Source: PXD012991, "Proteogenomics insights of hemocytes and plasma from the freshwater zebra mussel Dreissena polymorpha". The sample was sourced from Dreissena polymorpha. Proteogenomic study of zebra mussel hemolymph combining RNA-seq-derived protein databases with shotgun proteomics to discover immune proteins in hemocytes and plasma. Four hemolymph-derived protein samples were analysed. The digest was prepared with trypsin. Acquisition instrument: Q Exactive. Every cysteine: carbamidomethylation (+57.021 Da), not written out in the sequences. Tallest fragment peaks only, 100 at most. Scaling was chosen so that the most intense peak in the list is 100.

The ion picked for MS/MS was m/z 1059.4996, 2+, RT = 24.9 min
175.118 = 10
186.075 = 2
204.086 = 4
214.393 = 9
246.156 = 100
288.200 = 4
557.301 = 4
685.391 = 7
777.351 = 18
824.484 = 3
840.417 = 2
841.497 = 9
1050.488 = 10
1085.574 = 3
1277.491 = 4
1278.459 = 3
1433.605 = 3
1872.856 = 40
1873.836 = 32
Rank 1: LCVGNTEGSDEDRKPVDAR (90%)
Calculated mass: 2116.9807 Da | Share of listed intensity explained: 72% | Cleavages seen: 6 of 18 | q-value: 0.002 | Protein match: 26S proteasome non-ATPase regulatory subunit 1/RPN2 N-terminal domain-containing protein (DPMN_138149, A0A9D4G390) | Protein positions: 112-130 | Observed mass: 2116.985 Da
Peaks accounted for:
- y1, 175.118
- y2, 246.156
- y5, 557.301
- y6, 685.391
- y7-NH3, 824.484
- y7, 841.497
- prec-H2O^2+, 1050.488
- y9, 1085.574
- b12, 1277.491
- b13, 1433.605
- b17, 1872.856